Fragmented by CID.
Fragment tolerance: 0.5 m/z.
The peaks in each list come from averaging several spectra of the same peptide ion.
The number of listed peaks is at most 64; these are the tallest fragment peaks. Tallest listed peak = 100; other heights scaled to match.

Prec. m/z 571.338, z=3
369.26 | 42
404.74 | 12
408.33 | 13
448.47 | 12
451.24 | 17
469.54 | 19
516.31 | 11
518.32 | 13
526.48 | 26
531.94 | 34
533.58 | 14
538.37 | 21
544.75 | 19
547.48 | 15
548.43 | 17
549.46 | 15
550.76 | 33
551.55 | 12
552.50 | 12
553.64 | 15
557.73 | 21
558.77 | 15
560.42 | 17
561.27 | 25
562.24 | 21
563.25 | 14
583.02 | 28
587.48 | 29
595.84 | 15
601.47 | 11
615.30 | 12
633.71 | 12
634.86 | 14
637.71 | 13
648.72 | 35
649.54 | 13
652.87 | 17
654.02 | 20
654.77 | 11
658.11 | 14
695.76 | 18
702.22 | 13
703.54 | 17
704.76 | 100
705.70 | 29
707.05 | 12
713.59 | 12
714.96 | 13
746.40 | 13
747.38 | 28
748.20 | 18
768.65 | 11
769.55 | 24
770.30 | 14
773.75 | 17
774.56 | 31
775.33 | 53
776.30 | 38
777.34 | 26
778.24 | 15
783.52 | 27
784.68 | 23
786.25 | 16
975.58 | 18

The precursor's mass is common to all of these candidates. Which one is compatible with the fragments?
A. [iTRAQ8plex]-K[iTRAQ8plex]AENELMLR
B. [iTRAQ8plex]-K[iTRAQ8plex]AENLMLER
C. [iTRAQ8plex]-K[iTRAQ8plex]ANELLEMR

Final answer: B, [iTRAQ8plex]-K[iTRAQ8plex]AENLMLER. Matched fragment ions of the b and y series: 8 for A, 11 for B and 8 for C.

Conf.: confident
Assigned peaks: 548.43 = y4; 775.33 = y6 +NL; 975.58 = y8 +AE; 369.26 = b1^2+ +[iTRAQ8plex]-K[iTRAQ8plex]; 469.54 = b3^2+ +AE; 526.48 = b4^2+ +N; 583.02 = b5^2+ +L; 648.72 = b6^2+ +M; 704.76 = b7^2+ +L; 769.55 = b8^2+ +E